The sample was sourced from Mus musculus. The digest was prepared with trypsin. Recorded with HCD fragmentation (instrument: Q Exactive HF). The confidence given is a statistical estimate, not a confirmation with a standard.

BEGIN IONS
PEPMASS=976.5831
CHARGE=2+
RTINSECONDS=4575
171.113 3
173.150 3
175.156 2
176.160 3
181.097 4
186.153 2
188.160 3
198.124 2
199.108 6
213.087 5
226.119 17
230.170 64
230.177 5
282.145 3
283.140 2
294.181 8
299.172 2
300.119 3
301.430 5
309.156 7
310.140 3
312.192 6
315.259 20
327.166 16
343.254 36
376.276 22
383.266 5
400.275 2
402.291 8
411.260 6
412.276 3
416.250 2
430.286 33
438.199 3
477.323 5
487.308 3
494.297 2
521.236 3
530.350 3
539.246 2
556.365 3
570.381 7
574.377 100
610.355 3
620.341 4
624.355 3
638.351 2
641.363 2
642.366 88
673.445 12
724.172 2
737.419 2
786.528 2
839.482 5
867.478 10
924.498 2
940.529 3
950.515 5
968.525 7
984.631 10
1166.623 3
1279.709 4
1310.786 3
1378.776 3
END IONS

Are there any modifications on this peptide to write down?
Yes, the peptide bears a TMT 6/10/11-plex tag on the N-terminus and a TMT 6/10/11-plex tag on K14.

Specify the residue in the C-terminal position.
Lysine, written K.

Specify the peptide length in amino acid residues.
Length: 14 residues.

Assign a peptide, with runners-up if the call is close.
  (tmt)-LSPDPQTPTLVPTK(tmt) (prob. 0.99)

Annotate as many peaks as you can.
171.113 (int(TP-CO)) | 181.097 (int(TP-H2O)) | 198.124 (int(PQ-CO)) | 199.108 (int(TP)) | 213.087 (int(PD)) | 226.119 (int(PQ)) | 230.170 (tag ion) | 294.181 (int(PTL-H2O)) | 300.119 (int(SPD)) | 309.156 (int(PQT-H2O)) | 310.140 (int(PDP)) | 312.192 (int(PTL)) | 315.259 (a1) | 327.166 (int(PQT)) | 343.254 (b1) | 376.276 (y1) | 402.291 (a2) | 411.260 (int(PTLV)) | 412.276 (b2-H2O) | 430.286 (b2) | 438.199 (int(PDPQ)) | 477.323 (y2) | 539.246 (int(PDPQT)) | 556.365 (y3-H2O) | 574.377 (y3) | 624.355 (b4-H2O) | 638.351 (int(PQTPTL)) | 642.366 (b4) | 673.445 (y4) | 786.528 (y5) | 839.482 (a6) | 867.478 (b6) | 940.529 (a7) | 950.515 (b7-H2O) | 968.525 (b7) | 984.631 (y7) | 1166.623 (b9) | 1279.709 (b10) | 1310.786 (y10) | 1378.776 (b11)

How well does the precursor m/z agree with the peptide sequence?
+6.2 ppm, based on a calculated m/z of 976.5771.

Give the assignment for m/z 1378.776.
m/z 1378.776 is labelled b11, which refers to the first 11 residues (LSPDPQTPTLV), charge 1+.

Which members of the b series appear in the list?
b1, b2, b4, b6, b7, b9, b10 and b11.